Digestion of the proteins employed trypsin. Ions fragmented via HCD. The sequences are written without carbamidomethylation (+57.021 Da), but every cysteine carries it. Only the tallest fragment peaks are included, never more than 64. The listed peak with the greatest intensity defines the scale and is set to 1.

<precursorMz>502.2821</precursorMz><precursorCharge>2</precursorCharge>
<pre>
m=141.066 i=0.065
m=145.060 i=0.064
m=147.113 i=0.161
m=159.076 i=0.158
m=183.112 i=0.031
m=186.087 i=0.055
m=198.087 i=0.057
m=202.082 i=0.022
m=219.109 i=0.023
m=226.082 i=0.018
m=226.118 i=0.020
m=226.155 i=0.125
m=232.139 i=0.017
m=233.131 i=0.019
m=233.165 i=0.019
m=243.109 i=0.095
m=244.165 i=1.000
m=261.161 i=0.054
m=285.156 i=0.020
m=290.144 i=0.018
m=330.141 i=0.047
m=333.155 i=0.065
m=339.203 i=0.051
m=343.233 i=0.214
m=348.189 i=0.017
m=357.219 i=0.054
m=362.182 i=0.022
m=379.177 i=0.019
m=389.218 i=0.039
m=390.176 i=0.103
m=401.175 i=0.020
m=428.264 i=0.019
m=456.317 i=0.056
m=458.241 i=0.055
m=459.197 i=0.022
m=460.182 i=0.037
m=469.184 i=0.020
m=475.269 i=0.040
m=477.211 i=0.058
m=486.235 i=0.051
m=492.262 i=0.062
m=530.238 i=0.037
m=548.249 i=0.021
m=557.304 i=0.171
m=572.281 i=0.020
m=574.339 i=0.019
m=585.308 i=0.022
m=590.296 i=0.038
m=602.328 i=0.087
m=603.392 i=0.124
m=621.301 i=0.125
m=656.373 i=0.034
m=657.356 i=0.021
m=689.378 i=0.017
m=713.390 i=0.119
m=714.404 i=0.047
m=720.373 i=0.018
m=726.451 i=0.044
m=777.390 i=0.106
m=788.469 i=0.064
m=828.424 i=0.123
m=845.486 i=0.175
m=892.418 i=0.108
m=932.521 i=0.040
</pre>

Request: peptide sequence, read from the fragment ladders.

At charge 2+, a precursor m/z of 502.2821 gives a neutral mass of 1002.550 Da.

y series (read from the C-terminus; start 19.018, water plus a proton):
y1 147.113: +128.095 = K
y2 244.165: +97.052 = P
y3 343.233: +99.068 = V
y4 456.317: +113.084 = L/I
y(n) 788.469: +332.152 = an unassigned stretch
y(n) 845.486: +57.017 = G
y(n) 932.521: +87.035 = S
Difference between MH+ and the last y ion: 71.04 = A

The b series is read from the N-terminus and starts from a proton (1.007):
b2 159.076: +158.069 = tentatively A + S, or G + T, order unknown
b(n) 401.175: +242.099 = tentatively N + Q, order unknown
b(n) 548.249: +147.074 = F

Joining the ladders at b 401.175 and y 788.469: 185.08 = tentatively A + N, or G + Q, order unknown

Partial sequence: ASG[185.08]FLVPK. L stands for leucine or isoleucine, which have the same mass.

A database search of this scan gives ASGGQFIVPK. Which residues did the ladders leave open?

- GQ: calculated 185.080, observed 185.08
Whole peptide: calculated 1002.550 Da, measured 1002.550.

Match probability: 99%
Annotation: 141.066: b2-18, 145.060: internal SG, 147.113: y1, 159.076: b2, 186.087: internal GQ, 198.087: b3-18, 202.082: internal SGG, 226.155: y2-18, 233.165: internal FI-28, 243.109: internal GGQ, 244.165: y2, 261.161: internal FI, 330.141: internal SGGQ, 333.155: internal GQF, 343.233: y3, 389.218: internal QFI, 390.176: internal GGQF, 401.175: b5, 456.317: y4, 530.238: b6-18, 548.249: b6, 788.469: y7, 845.486: y8, 932.521: y9